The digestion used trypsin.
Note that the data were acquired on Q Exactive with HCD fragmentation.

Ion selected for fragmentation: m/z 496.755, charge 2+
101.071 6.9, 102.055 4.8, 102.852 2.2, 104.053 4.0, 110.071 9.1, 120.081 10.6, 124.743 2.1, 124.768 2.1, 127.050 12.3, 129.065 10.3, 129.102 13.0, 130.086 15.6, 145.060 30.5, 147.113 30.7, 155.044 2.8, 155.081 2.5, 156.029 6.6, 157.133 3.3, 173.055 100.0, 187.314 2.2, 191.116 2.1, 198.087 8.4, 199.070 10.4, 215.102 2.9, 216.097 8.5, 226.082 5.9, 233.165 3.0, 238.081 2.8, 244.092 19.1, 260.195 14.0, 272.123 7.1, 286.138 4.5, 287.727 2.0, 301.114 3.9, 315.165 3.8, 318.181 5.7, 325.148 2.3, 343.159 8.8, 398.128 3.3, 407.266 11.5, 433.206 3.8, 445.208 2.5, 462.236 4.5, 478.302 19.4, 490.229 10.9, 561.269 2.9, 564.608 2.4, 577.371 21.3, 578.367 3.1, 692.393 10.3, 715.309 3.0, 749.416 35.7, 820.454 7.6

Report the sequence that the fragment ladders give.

The neutral mass is 991.495 Da for the 2+ precursor at m/z 496.755.

y ladder as read from the C-terminus, with water plus a proton (19.018) as the base:
y1 147.113: +128.095 = K
y2 260.195: +113.082 = L/I
y3 407.266: +147.071 = F
y4 478.302: +71.036 = A
y5 577.371: +99.069 = V
y6 692.393: +115.022 = D
y7 749.416: +57.023 = G
y8 820.454: +71.038 = A
From the end of the y ladder to the whole peptide (MH+): 172.05 = possibly D + G

The b series is read from the N-terminus and starts from a proton (1.007):
b2 173.055: +172.048 = possibly D + G
b3 244.092: +71.037 = A
b4 301.114: +57.022 = G

The steps fix [172.048 Da]AGDVAFLK, where a mass stands for residues that they leave open. Read L as L or I.

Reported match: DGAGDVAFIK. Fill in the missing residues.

DG accounts for the 172.048 gap (calc. 172.048).
Whole peptide: calculated 991.497 Da, measured 991.495.

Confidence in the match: 0.99
What each peak is: y1 (147.113), y2 (260.195), y3 (407.266), y4 (478.302), y5 (577.371), y6 (692.393), y7 (749.416), y8 (820.454), b2 (173.055), b3 (244.092), b4 (301.114), y1-18 (129.102), y1-17 (130.086), b2-18 (155.044), b3-18 (226.082), b5-18 (398.128), b8-18 (715.309), a2 (145.060), a3 (216.097), internal GA-28 (101.071), internal GA (129.065), internal DV (215.102), internal GDV (272.123), internal DVA (286.138), internal VAF (318.181), internal AGDV (343.159), internal DVAF (433.206), Imm-F (120.081)